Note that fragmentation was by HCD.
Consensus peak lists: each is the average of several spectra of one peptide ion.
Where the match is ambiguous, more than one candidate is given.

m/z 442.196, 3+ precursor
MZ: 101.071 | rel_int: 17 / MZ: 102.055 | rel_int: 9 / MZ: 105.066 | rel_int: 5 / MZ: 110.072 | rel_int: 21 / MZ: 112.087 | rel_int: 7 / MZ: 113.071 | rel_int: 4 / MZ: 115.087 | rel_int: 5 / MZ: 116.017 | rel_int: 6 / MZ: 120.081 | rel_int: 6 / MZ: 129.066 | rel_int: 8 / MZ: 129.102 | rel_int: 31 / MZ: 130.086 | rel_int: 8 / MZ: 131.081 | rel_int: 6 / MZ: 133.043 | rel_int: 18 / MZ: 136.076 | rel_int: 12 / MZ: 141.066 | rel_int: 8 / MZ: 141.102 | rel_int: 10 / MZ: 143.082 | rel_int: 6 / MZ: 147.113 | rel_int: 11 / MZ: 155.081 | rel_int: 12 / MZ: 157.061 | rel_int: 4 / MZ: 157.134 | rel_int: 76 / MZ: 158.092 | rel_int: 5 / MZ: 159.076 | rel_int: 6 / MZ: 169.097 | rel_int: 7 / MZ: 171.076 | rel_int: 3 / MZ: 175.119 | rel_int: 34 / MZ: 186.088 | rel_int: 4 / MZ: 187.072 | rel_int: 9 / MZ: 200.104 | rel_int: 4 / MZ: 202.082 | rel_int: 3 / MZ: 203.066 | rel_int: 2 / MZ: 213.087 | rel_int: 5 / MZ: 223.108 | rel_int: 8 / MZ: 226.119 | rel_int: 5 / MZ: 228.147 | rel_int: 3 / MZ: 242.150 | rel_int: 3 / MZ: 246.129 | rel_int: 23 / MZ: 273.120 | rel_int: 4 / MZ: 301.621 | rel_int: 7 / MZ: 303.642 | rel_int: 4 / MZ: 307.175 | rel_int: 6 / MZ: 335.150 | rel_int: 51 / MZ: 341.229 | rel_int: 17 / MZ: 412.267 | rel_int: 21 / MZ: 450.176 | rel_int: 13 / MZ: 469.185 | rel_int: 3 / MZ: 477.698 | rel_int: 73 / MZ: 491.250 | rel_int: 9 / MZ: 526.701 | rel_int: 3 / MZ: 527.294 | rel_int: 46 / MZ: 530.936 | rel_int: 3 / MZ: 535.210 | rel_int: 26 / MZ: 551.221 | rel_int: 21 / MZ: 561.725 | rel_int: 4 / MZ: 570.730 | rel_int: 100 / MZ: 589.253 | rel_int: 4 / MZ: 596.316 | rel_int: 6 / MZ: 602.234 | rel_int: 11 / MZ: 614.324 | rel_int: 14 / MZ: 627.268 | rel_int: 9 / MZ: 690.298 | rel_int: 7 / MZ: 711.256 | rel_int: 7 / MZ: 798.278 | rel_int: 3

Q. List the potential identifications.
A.
1. RALADSC[+57.0215]TDC[+57.0215]R (prob. 99%)

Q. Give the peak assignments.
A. 112.087 imm. R-17, 133.043 imm. C(cam), 158.092 y1-17, 175.119 y1, 228.147 b2, 335.150 y2, 341.229 b3, 412.267 b4, 450.176 y3, 527.294 b5, 551.221 y4, 596.316 b6-18, 614.324 b6, 711.256 y5, 798.278 y6